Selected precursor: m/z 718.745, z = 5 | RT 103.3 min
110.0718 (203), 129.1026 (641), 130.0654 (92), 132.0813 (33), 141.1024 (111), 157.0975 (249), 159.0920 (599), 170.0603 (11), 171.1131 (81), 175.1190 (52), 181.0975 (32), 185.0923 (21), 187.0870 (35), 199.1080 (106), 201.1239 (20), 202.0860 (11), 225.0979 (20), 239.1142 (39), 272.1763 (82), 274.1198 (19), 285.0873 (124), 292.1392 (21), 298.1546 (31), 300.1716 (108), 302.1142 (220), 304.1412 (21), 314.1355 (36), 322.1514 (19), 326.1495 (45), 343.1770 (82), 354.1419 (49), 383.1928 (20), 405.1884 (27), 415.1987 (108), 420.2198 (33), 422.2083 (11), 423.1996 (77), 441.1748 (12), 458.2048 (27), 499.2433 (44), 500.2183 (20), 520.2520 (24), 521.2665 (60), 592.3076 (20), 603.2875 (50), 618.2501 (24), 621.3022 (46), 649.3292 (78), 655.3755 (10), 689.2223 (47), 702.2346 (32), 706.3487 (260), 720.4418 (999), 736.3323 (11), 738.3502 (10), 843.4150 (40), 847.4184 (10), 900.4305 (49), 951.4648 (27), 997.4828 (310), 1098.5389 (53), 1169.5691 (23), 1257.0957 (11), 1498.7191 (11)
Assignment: [Carbamyl]-IWDPTPSHTPAGAATPGRGDTPGHATPGHGGATSSAR
Certainty: 90%
Formula: C151H229N51O52
Theoretical neutral mass: 3588.6843 Da
Cleavages seen: 14 of 36
From protein: Splicing factor 3B subunit 1 (SF3B1, O75533)
Protein's organism: Homo sapiens
Observed mass: 3588.689 Da
Peaks accounted for:
mz,ion
175.1190,y1
420.2198,y4
521.2665,y5
592.3076,y6
649.3292,y7
706.3487,y8
843.4150,y9
422.2083,y9(2+)
900.4305,y10
997.4828,y11
499.2433,y11(2+)
1098.5389,y12
1169.5691,y13
157.0975,b1
343.1770,b2
458.2048,b3
129.1026,a1
171.1131,PT-CO internal
181.0975,PT-H2O internal
185.0923,PS internal
199.1080,PT internal
225.0979,SH internal
239.1142,HT internal
274.1198,WD-CO internal
292.1392,PGH internal
302.1142,WD internal
304.1412,PSH-H2O internal
314.1355,DPT internal
322.1514,PSH internal
326.1495,SHT internal
383.1928,PTPS internal
423.1996,TPSH internal
500.2183,WDPT internal
520.2520,PTPSH internal
621.3022,PTPSHT internal
110.0718,immonium H
159.0920,immonium W

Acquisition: Derived from Homo sapiens. Sample details: strain: HEK293T; material: cells; method: Q Exactive, data-dependent MS/MS. Cleaved with trypsin. Fragmentation | HCD.